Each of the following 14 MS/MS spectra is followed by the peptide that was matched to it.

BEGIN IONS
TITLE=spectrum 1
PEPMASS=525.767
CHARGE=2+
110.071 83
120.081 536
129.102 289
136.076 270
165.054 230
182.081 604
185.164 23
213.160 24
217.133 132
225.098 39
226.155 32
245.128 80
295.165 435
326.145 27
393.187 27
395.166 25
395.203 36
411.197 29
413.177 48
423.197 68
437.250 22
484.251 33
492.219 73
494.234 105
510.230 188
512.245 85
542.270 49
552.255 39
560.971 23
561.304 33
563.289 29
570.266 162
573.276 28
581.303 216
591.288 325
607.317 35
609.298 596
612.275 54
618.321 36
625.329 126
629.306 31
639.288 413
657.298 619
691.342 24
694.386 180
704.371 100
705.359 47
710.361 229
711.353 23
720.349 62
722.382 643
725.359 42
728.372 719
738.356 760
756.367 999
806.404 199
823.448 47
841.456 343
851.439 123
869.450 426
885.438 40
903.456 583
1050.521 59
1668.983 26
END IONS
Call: FPTSHSVLY
Confidence: 0.99
Fragment matches:
- 110.071: immonium H
- 120.081: immonium F
- 136.076: immonium Y
- 182.081: y1
- 185.164: VL-CO internal
- 213.160: VL internal
- 217.133: a2
- 225.098: SH internal
- 245.128: b2
- 295.165: y2
- 326.145: TSH internal
- 411.197: SHSV internal
- 413.177: TSHS internal
- 423.197: PTSH internal
- 437.250: HSVL internal
- 510.230: PTSHS internal
- 542.270: a5
- 552.255: b5-H2O
- 570.266: b5
- 609.298: PTSHSV internal
- 618.321: y5
- 629.306: a6
- 639.288: b6-H2O
- 657.298: b6
- 705.359: y6
- 728.372: a7
- 738.356: b7-H2O
- 756.367: b7
- 806.404: y7
- 841.456: a8
- 851.439: b8-H2O
- 869.450: b8
- 885.438: y8-H2O
- 903.456: y8
- 1050.521: prec

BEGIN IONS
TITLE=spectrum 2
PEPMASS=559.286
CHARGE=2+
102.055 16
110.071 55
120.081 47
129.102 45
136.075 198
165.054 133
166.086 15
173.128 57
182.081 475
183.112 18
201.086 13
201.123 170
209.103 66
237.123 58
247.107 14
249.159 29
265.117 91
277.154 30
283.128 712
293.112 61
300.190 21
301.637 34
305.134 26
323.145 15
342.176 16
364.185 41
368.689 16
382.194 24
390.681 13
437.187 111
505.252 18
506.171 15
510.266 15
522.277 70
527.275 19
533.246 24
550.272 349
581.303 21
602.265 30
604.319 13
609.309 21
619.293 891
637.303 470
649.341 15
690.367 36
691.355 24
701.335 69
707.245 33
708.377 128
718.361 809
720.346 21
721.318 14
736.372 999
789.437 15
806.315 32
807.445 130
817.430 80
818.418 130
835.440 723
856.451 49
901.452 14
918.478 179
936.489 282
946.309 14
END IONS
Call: HANNLSVVTY
Confidence: 0.99
Fragment matches:
- 110.071: immonium H
- 136.075: immonium Y
- 173.128: LS-CO internal
- 182.081: y1
- 183.112: LS-H2O internal
- 201.123: LS internal
- 209.103: b2
- 265.117: y2-H2O
- 283.128: y2
- 300.190: LSV internal
- 305.134: b3-H2O
- 323.145: b3
- 342.176: NNL internal
- 364.185: y3-H2O
- 368.689: b7^2+
- 382.194: y3
- 437.187: b4
- 522.277: a5
- 533.246: b5-NH3
- 550.272: b5
- 609.309: a6
- 619.293: b6-H2O
- 637.303: b6
- 708.377: a7
- 718.361: b7-H2O
- 736.372: b7
- 807.445: a8
- 817.430: b8-H2O
- 818.418: b8-NH3
- 835.440: b8
- 918.478: b9-H2O
- 936.489: b9

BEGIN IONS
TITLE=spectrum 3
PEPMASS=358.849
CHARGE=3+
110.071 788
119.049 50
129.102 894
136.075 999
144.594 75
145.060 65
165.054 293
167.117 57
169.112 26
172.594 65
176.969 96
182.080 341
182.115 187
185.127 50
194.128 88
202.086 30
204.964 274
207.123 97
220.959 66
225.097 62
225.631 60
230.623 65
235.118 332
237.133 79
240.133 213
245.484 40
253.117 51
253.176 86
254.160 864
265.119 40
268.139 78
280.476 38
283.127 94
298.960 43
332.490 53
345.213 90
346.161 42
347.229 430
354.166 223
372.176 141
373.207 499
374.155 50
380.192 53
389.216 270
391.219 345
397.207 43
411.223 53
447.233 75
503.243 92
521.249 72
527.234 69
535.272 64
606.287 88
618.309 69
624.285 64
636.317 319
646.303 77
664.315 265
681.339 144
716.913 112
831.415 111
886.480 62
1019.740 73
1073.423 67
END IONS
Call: RPHSGEKTY
Confidence: 0.99
Fragment matches:
- 110.071: immonium H
- 136.075: immonium Y
- 145.060: SG internal
- 182.080: y1
- 207.123: PH-CO internal
- 225.097: HS internal
- 230.623: b4-H2O^2+
- 235.118: PH internal
- 237.133: b2-NH3
- 254.160: b2
- 265.119: y2-H2O
- 268.139: b5^2+
- 283.127: y2
- 373.207: b3-H2O
- 391.219: b3
- 411.223: y3
- 447.233: b8^2+
- 535.272: b5
- 636.317: a6
- 646.303: b6-H2O
- 664.315: b6

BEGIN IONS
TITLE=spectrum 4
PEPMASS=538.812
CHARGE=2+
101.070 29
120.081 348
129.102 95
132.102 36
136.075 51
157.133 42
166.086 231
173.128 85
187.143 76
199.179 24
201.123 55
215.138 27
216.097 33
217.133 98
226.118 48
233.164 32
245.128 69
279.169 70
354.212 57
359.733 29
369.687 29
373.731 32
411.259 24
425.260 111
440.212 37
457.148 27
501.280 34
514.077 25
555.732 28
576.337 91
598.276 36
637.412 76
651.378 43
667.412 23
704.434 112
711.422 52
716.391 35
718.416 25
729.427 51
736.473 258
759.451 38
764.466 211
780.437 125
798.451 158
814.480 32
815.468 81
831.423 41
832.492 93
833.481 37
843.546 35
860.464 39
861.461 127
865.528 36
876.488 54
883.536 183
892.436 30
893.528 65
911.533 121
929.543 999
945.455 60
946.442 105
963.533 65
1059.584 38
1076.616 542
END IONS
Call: FPQKPLSLF
Confidence: 0.99
Fragment matches:
- 101.070: immonium Q
- 120.081: immonium F
- 166.086: y1
- 173.128: LS-CO internal
- 201.123: LS internal
- 217.133: a2
- 226.118: PQ internal
- 245.128: b2
- 279.169: y2
- 354.212: PQK internal
- 411.259: PLSL internal
- 501.280: b4
- 576.337: y5
- 651.378: PQKPLS internal
- 704.434: y6
- 711.422: b6
- 780.437: b7-H2O
- 798.451: b7
- 814.480: y7-H2O
- 815.468: y7-NH3
- 832.492: y7
- 883.536: a8
- 893.528: b8-H2O
- 911.533: b8
- 929.543: y8
- 1076.616: prec

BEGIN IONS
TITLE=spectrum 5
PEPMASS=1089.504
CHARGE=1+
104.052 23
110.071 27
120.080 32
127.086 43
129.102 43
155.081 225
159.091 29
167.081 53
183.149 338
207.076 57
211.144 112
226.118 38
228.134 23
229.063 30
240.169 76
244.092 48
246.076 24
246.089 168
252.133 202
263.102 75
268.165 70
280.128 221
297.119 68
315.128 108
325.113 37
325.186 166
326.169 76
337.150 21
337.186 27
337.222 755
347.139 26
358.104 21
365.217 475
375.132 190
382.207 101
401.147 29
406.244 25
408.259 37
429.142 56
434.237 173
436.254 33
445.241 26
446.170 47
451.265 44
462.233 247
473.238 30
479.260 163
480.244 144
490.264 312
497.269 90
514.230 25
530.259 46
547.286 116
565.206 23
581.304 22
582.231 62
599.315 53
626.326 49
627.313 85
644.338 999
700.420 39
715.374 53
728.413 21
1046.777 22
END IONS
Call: MNEAPGPINF
Confidence: 0.99
Fragment matches:
- 104.052: immonium M
- 120.080: immonium F
- 226.118: APG internal
- 246.089: b2
- 252.133: PGP internal
- 268.165: GPI internal
- 280.128: y2
- 297.119: NEA-H2O internal
- 315.128: NEA internal
- 325.186: PIN internal
- 347.139: a3
- 365.217: PGPI internal
- 375.132: b3
- 382.207: GPIN internal
- 446.170: b4
- 479.260: PGPIN internal
- 490.264: y4
- 530.259: y5-NH3
- 547.286: y5
- 582.231: b6-H2O
- 627.313: y6-NH3
- 644.338: y6
- 715.374: y7

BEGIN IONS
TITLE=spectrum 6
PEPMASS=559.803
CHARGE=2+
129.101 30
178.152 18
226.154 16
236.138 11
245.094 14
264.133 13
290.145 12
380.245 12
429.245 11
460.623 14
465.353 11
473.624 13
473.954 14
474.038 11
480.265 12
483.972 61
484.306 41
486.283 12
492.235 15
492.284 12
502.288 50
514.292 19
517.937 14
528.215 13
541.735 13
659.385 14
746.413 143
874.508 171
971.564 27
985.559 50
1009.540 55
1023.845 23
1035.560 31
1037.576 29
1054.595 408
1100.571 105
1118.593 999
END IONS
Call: M[Oxidation]PKSQKLRD
Confidence: 0.99
Fragment matches:
- 245.094: b2
- 290.145: y2
- 429.245: y7-NH3^2+
- 486.283: y8^2+
- 514.292: y4-NH3
- 659.385: y5
- 746.413: y6
- 874.508: y7
- 971.564: y8
- 985.559: b8
- 1118.593: prec

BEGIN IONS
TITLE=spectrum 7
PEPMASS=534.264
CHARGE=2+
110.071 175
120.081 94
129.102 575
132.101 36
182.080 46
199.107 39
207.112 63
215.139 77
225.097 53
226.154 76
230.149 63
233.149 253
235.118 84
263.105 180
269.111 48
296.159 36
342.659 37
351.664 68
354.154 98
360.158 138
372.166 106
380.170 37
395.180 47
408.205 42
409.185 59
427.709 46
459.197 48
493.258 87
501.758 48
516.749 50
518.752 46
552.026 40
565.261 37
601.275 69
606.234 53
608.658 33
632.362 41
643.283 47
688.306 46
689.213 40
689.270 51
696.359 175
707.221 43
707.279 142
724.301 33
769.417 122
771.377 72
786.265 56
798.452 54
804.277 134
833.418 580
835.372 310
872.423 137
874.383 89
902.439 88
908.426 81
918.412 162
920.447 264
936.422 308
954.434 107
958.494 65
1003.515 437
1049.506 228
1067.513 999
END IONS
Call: FSHSM[Oxidation]TKTL
Confidence: 0.99
Fragment matches:
- 110.071: immonium H
- 120.081: immonium F
- 132.101: y1
- 207.112: a2
- 215.139: y2-H2O
- 225.097: SH internal
- 230.149: TK internal
- 233.149: y2
- 296.159: y5-H2O^2+
- 354.154: b3-H2O
- 372.166: b3
- 408.205: y7-H2O^2+
- 409.185: b7-H2O^2+
- 459.197: b4
- 606.234: b5
- 632.362: y6-CH4SO
- 643.283: b6-CH4SO
- 689.270: b6-H2O
- 696.359: y6
- 707.279: b6
- 769.417: y7-CH4SO
- 771.377: b7-CH4SO
- 833.418: y7
- 835.372: b7
- 872.423: b8-CH4SO
- 902.439: y8-H2O
- 908.426: a8
- 918.412: b8-H2O
- 920.447: y8
- 936.422: b8
- 1067.513: prec

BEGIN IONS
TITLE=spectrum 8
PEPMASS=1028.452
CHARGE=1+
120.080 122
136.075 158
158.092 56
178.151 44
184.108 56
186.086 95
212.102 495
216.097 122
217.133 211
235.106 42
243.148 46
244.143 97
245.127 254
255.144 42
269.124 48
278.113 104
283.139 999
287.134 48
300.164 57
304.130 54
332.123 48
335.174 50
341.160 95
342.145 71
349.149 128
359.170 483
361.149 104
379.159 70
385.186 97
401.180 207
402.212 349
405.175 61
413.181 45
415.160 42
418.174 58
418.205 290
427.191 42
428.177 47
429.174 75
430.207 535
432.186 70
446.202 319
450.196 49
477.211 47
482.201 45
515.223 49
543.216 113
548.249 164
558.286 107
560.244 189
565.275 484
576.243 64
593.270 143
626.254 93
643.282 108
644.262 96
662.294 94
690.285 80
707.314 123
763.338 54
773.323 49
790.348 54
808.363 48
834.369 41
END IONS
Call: FPNAYNTAM
Confidence: 0.99
Fragment matches:
- 120.080: immonium F
- 136.075: immonium Y
- 217.133: a2
- 245.127: b2
- 269.124: NTA-H2O internal
- 283.139: PNA internal
- 287.134: NTA internal
- 304.130: y3-H2O
- 349.149: NAY internal
- 359.170: b3
- 361.149: YNT-H2O internal
- 379.159: YNT internal
- 402.212: a4
- 413.181: b4-NH3
- 418.174: y4-H2O
- 430.207: b4
- 446.202: PNAY internal
- 450.196: AYNT internal
- 560.244: PNAYN internal
- 565.275: a5
- 576.243: b5-NH3
- 593.270: b5
- 690.285: b6-NH3
- 707.314: b6
- 790.348: b7-H2O
- 808.363: b7

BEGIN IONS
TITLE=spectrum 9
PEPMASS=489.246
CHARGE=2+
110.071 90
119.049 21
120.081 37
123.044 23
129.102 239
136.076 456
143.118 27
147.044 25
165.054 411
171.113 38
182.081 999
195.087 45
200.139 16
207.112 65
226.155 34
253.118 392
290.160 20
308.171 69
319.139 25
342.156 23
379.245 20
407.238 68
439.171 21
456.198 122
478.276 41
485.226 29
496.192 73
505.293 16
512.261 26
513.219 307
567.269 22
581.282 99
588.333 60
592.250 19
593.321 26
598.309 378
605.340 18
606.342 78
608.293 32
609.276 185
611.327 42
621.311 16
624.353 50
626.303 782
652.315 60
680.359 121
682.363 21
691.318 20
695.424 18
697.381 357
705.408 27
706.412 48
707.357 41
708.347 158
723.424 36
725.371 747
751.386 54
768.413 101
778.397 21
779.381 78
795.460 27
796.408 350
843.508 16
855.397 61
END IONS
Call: NGFHGLVAY
Confidence: 0.99
Fragment matches:
- 110.071: immonium H
- 120.081: immonium F
- 136.076: immonium Y
- 143.118: GL-CO internal
- 171.113: GL internal
- 182.081: y1
- 195.087: HG internal
- 253.118: y2
- 308.171: HGL internal
- 319.139: b3
- 342.156: GFH internal
- 407.238: HGLV internal
- 439.171: b4-NH3
- 456.198: b4
- 485.226: a5
- 496.192: b5-NH3
- 513.219: b5
- 598.309: a6
- 608.293: b6-H2O
- 609.276: b6-NH3
- 626.303: b6
- 697.381: a7
- 707.357: b7-H2O
- 708.347: b7-NH3
- 725.371: b7
- 768.413: a8
- 778.397: b8-H2O
- 779.381: b8-NH3
- 796.408: b8

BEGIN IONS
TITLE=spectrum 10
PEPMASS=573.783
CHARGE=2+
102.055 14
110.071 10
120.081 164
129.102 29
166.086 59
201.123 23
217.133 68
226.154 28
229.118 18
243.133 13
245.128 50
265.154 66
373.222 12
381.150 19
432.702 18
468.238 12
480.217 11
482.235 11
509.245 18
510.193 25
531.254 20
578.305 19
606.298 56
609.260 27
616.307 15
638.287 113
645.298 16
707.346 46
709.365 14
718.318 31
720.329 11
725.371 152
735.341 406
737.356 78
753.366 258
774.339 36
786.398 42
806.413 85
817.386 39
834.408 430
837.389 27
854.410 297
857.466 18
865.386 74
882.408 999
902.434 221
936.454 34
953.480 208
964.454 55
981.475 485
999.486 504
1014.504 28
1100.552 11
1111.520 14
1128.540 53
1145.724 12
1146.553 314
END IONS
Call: FPKENHEVF
Confidence: 0.99
Fragment matches:
- 102.055: immonium E
- 110.071: immonium H
- 120.081: immonium F
- 166.086: y1
- 201.123: EV-CO internal
- 217.133: a2
- 226.154: PK internal
- 229.118: EV internal
- 245.128: b2
- 265.154: y2
- 373.222: b3
- 381.150: ENH internal
- 432.702: b7-H2O^2+
- 480.217: NHEV internal
- 482.235: b8-H2O^2+
- 509.245: KENH internal
- 510.193: ENHE internal
- 531.254: y4
- 606.298: PKENH internal
- 616.307: b5
- 645.298: y5
- 725.371: a6
- 735.341: PKENHE internal
- 753.366: b6
- 774.339: y6
- 854.410: a7
- 865.386: b7-NH3
- 882.408: b7
- 902.434: y7
- 953.480: a8
- 964.454: b8-NH3
- 981.475: b8
- 999.486: y8
- 1146.553: prec

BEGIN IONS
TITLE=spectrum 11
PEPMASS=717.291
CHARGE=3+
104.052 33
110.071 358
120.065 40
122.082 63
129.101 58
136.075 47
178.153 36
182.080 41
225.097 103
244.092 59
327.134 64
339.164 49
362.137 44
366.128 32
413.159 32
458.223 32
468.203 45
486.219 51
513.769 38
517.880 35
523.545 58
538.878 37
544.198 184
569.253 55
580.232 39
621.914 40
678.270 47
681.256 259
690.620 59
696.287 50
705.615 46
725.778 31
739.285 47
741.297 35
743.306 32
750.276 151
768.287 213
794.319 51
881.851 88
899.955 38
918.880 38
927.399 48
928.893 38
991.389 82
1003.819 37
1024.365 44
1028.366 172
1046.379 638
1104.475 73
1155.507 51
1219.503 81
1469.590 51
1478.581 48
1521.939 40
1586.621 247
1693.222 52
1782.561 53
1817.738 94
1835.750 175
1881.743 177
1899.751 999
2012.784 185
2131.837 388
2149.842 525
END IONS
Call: HSMGMHSYDLGM[Oxidation]NHLGDMT
Confidence: 0.99
Fragment matches:
- 104.052: immonium M
- 110.071: immonium H
- 120.065: y1
- 136.075: immonium Y
- 225.097: b2
- 366.128: y3
- 413.159: b4
- 544.198: b5
- 580.232: b10^2+
- 681.256: b6
- 739.285: b13^2+
- 750.276: b7-H2O
- 768.287: b7
- 927.399: y9-CH4SO
- 991.389: y9
- 1028.366: b9-H2O
- 1046.379: b9
- 1104.475: y10
- 1155.507: y11-CH4SO
- 1219.503: y11
- 1469.590: y13
- 1835.750: b17-CH4SO
- 1881.743: b17-H2O
- 1899.751: b17
- 2012.784: y18
- 2149.842: prec

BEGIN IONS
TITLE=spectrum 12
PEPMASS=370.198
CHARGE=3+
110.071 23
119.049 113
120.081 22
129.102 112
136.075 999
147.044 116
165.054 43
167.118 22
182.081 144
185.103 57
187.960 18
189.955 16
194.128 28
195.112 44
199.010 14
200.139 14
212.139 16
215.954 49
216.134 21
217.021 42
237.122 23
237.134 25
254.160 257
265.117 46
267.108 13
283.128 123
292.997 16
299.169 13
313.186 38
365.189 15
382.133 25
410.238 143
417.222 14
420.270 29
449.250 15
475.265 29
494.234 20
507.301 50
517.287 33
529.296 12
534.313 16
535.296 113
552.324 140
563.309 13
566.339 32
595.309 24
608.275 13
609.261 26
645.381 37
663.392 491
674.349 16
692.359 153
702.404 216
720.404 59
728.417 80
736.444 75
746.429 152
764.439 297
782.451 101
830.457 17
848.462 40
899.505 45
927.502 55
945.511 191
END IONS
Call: YPRPPSKTY
Confidence: 0.99
Fragment matches:
- 136.075: immonium Y
- 182.081: y1
- 265.117: y2-H2O
- 283.128: y2
- 313.186: PSK internal
- 410.238: PPSK internal
- 417.222: b3
- 535.296: PRPPS internal
- 595.309: y5
- 663.392: PRPPSK internal
- 674.349: y6-H2O
- 692.359: y6
- 830.457: y7-H2O
- 848.462: y7
- 899.505: a8
- 927.502: b8
- 945.511: y8

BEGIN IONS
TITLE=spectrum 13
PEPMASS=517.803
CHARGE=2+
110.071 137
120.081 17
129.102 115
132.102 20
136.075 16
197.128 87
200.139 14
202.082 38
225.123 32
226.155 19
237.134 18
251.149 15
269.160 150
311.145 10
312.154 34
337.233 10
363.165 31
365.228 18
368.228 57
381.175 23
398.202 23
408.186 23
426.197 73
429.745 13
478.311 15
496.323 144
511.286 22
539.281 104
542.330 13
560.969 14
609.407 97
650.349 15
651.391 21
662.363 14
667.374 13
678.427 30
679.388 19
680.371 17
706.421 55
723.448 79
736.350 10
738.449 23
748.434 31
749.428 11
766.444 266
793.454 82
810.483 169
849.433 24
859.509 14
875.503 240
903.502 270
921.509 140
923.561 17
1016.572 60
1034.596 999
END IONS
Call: [Gln->pyro-Glu]-QLSNLKVHL
Confidence: 0.99
Fragment matches:
- 110.071: immonium H
- 132.102: y1
- 197.128: a2
- 202.082: SN internal
- 225.123: b2
- 237.134: VH internal
- 251.149: y2-H2O
- 269.160: y2
- 312.154: b3
- 365.228: KVH internal
- 368.228: y3
- 398.202: a4
- 408.186: b4-H2O
- 426.197: b4
- 478.311: y4-H2O
- 496.323: y4
- 511.286: a5
- 539.281: b5
- 609.407: y5
- 650.349: b6-NH3
- 667.374: b6
- 706.421: y6-NH3
- 723.448: y6
- 738.449: a7
- 748.434: b7-H2O
- 766.444: b7
- 793.454: y7-NH3
- 810.483: y7
- 875.503: a8
- 903.502: b8
- 923.561: y8
- 1034.596: prec

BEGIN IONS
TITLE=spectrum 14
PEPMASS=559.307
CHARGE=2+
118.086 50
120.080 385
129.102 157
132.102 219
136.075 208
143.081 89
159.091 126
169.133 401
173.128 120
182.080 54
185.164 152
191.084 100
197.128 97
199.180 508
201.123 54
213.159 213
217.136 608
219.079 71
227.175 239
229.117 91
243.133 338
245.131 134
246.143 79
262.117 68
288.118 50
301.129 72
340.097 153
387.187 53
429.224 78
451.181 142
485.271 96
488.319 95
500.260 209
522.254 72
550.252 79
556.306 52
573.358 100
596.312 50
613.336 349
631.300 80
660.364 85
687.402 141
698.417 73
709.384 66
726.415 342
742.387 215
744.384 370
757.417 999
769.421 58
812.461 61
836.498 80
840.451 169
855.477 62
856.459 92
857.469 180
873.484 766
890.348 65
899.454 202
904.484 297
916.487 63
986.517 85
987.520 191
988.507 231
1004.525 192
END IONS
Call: IMWNKAIEL
Confidence: 0.99
Fragment matches:
- 132.102: y1
- 159.091: immonium W
- 217.136: a2
- 243.133: y2-H2O
- 245.131: b2
- 429.224: WNK internal
- 500.260: WNKA internal
- 573.358: y5
- 687.402: y6
- 744.384: b6
- 840.451: b7-NH3
- 855.477: y7-H2O
- 856.459: y7-NH3
- 857.469: b7
- 873.484: y7
- 986.517: b8
- 1004.525: y8

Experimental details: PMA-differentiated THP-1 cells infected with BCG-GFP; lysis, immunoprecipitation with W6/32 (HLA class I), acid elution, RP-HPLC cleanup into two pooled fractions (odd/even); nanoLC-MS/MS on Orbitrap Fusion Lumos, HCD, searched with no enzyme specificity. Peptides analyzed as is, no protease digest. The instrument in this experiment was Orbitrap Fusion Lumos.